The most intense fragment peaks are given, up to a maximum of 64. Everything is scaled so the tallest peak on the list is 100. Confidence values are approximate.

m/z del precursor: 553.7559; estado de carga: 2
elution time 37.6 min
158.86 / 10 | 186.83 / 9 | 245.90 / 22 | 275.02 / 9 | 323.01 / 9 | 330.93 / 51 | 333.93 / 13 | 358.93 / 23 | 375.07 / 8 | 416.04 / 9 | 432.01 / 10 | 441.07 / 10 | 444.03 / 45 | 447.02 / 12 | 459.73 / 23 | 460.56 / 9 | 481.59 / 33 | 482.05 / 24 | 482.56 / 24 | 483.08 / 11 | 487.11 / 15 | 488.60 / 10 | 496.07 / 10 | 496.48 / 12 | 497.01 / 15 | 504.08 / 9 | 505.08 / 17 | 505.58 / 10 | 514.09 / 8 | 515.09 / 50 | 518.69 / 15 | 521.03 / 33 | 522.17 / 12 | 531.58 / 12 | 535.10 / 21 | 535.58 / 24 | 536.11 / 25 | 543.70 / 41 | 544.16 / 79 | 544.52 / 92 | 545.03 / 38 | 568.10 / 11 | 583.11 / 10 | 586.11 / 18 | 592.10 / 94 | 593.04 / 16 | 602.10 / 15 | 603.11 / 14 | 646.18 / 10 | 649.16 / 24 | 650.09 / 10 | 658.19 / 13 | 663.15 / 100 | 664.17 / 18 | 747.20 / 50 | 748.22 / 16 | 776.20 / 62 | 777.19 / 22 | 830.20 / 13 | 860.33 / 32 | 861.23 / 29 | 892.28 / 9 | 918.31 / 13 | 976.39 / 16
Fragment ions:
y2 +AR	245.90
y4 +C(cam)D	521.03
y5 +A	592.10
y6 +A	663.15
y7 +L	776.20
y8^2+ +W	481.59
b3 +SGW	330.93
b4 +L	444.03
b5 +A	515.09
b6 +A	586.11
b5-H2O	497.01
b6-H2O	568.10
a4	416.04
parent-H2O^2+	544.52
imm W	158.86
y4 M+1	522.17
y5 M+1	593.04
y6 M+1	664.17
y7 M+1	777.19
Hits:
* SGWLAAC(cam)DAR, 99%
Mods: carbamidomethylation on C7
Formula: C46H71N15O15S
Precursor mass error: -0.2 ppm
Backbone bonds with an ion: 6 of 9
Precursor neutral mass: 1105.497 Da
Order not shown by the fragments: S1-G2, C7-D8, A9-R10

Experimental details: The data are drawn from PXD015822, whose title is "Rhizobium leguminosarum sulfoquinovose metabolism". Organism: Rhizobium cf. leguminosarum. Recorded for this sample: material: whole cell lysate; treatment: sulfoquinovose. The peptides result from digestion with trypsin. Mass spectrometer LTQ Orbitrap Elite, fragmentation CID. MS2 resolution: low (0.5 m/z tolerance).